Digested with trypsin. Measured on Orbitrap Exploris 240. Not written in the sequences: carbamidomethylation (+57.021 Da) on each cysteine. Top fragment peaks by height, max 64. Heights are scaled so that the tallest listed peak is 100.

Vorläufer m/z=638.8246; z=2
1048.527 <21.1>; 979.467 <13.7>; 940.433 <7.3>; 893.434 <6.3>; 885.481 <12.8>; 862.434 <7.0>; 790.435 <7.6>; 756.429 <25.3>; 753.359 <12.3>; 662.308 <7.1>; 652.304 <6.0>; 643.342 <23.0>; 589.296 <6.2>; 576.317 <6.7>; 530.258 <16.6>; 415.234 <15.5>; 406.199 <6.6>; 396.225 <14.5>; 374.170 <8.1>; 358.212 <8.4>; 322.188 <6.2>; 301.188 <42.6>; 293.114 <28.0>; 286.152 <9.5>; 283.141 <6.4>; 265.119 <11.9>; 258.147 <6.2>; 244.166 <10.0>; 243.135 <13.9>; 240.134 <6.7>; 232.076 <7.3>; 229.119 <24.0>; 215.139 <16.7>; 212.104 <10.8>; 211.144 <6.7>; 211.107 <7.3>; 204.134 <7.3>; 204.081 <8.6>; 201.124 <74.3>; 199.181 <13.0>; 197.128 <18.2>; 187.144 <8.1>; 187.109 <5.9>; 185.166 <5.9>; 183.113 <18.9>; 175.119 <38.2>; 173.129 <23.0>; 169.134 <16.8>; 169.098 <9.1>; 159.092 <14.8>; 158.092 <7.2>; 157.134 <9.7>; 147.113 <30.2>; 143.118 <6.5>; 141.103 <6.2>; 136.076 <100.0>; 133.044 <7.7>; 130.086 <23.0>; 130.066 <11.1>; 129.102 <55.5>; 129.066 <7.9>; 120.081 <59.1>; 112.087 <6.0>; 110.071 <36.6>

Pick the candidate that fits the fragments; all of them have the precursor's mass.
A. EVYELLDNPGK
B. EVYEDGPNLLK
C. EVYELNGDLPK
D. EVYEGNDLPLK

Pick A, EVYELLDNPGK. b and y ions matched in the spectrum: 10 for A, 5 for B, 7 for C and 5 for D.

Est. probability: 99%
Annotated peaks: y1 at 147.113; y2 at 204.134; y3 at 301.188; y4 at 415.234; y5 at 530.258; y6 at 643.342; y7 at 756.429; y8 at 885.481; y9 at 1048.527; b2 at 229.119; y1-H2O at 129.102; y1-NH3 at 130.086; y2-NH3 at 187.109; b2-H2O at 211.107; b3-H2O at 374.170; a2 at 201.124; int. NP at 212.104; int. EL-CO at 215.139; int. EL at 243.135; int. YE-CO at 265.119; int. YE at 293.114; int. YEL at 406.199; immonium Y at 136.076